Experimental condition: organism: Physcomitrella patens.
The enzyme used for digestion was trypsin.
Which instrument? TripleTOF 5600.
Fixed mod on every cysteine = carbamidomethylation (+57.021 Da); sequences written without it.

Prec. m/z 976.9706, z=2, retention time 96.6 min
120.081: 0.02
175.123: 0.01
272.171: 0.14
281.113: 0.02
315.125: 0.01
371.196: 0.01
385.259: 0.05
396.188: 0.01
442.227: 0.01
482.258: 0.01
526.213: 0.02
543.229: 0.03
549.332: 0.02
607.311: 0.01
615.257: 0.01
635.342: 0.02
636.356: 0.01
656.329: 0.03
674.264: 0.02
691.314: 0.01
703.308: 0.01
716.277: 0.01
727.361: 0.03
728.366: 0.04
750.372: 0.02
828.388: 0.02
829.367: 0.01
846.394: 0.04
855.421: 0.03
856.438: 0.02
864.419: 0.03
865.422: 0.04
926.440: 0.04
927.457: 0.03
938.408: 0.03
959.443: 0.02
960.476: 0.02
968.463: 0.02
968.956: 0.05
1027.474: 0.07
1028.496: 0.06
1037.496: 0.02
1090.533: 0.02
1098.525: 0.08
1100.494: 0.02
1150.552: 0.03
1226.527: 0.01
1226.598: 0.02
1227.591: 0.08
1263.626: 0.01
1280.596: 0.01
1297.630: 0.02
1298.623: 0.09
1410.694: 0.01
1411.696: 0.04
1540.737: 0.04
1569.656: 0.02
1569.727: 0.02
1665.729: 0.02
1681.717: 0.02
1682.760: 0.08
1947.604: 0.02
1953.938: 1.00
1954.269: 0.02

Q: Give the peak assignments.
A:
| m/z | ion |
|---|---|
| 272.171 | y2 |
| 385.259 | y3 |
| 635.342 | y5 |
| 750.372 | y6 |
| 864.419 | y7 |
| 1027.474 | y8 |
| 1098.525 | y9 |
| 1226.598 | y10 |
| 1297.630 | y11 |
| 1410.694 | y12 |
| 656.329 | b6 |
| 727.361 | b7 |
| 855.421 | b8 |
| 926.440 | b9 |
| 846.394 | y7-H2O |
| 1280.596 | y11-NH3 |
| 396.188 | b4-H2O |
| 526.213 | b5-NH3 |
| 968.463 | p-NH3++ |
| 442.227 | internal QELA |

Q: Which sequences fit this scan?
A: GDLQELAQAYNDSYIPR
Chance of being right: 0.99

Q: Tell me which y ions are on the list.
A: y2, y3, y5, y6, y7, y8, y9, y10, y11 and y12.

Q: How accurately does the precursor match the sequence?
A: Theoretical m/z 976.9711; mass error -0.5 ppm.